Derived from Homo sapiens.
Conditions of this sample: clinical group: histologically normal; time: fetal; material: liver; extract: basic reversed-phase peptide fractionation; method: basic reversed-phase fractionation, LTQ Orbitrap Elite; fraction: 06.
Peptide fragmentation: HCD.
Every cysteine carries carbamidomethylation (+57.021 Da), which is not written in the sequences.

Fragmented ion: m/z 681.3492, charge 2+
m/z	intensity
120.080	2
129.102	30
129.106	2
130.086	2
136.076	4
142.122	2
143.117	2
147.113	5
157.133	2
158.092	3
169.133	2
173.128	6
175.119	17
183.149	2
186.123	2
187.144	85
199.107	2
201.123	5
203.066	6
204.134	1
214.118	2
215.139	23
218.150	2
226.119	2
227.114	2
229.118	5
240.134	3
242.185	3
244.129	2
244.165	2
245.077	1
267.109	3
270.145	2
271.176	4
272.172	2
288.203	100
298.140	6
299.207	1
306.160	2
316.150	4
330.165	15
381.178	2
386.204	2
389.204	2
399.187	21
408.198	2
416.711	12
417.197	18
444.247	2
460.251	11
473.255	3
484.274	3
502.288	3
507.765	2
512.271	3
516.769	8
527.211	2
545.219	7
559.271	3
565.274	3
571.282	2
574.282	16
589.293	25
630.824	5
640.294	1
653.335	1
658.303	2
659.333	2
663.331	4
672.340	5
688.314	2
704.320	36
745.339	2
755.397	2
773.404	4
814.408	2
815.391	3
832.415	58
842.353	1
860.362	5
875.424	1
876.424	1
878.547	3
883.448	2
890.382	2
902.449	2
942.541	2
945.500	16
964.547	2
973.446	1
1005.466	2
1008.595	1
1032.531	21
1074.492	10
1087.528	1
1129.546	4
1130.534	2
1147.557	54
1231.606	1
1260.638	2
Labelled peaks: 175.119 y1, 288.203 y2, 460.251 y4, 589.293 y5, 704.320 y6, 832.415 y7, 416.711 y7^2, 945.500 y8, 473.255 y8^2, 1032.531 y9, 516.769 y9^2, 1147.557 y10, 574.282 y10^2, 1260.638 y11, 630.824 y11^2, 215.139 b2, 330.165 b3, 417.197 b4, 773.404 b7, 902.449 b8, 1074.492 b10, 158.092 y1-17, 271.176 y2-17, 386.204 y3-17, 571.282 y5-18, 814.408 y7-18, 815.391 y7-17, 408.198 y7-17^2, 507.765 y9-18^2, 1129.546 y10-18, 1130.534 y10-17, 565.274 y10-18^2, 399.187 b4-18, 512.271 b5-18, 755.397 b7-18, 187.144 a2, 389.204 a4, 672.340 precursor-18^2, 173.128 internal-SI-28, 201.123 internal-SI, 203.066 internal-DS, 229.118 internal-ID, 242.185 internal-IK, 244.129 internal-KD, 245.077 internal-DE, 298.140 internal-IDS-18, 316.150 internal-IDS, 444.247 internal-DSIK
Top hit: TIDSIKDEGDLR
How sure: 0.99
Formula: C56H96N16O23
Calculated mass: 1360.6834 Da
Precursor mass error: +0.3 ppm
Explained intensity: 82%
Backbone bonds with an ion: 10 of 11
From protein: Pleckstrin homology domain-containing family F member 2 (PLEKHF2, Q9H8W4)
Neutral mass: 1360.684 Da